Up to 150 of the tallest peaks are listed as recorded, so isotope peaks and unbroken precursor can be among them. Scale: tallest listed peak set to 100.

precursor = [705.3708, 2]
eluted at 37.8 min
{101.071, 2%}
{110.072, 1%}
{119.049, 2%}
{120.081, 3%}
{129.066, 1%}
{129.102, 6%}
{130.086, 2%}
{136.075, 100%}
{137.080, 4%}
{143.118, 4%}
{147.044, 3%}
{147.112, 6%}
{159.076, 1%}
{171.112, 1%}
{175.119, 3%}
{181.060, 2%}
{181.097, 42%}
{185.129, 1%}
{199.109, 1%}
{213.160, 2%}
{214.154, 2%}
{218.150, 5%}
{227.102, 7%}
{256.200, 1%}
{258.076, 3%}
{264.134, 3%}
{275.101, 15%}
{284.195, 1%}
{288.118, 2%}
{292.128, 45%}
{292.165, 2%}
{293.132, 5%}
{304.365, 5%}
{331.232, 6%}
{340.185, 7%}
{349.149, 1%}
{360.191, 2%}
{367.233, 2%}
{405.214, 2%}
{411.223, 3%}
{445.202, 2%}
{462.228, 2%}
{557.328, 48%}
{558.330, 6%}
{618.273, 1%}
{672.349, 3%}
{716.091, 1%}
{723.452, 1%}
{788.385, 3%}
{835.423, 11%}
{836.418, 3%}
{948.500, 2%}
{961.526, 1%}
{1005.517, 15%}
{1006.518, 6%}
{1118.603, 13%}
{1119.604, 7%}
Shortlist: no reliable match
Measured neutral mass: 1408.727 Da

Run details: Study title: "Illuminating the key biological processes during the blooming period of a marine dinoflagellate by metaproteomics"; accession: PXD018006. The sample material stems from Prorocentrum donghaiense. Sample details: material: cells (field phytoplankton); setting: coastal sea, dinoflagellate bloom area; extract: tryptic peptides, high-pH reversed-phase fraction. The proteins underwent trypsin digestion. Measured on Q Exactive HF (HCD).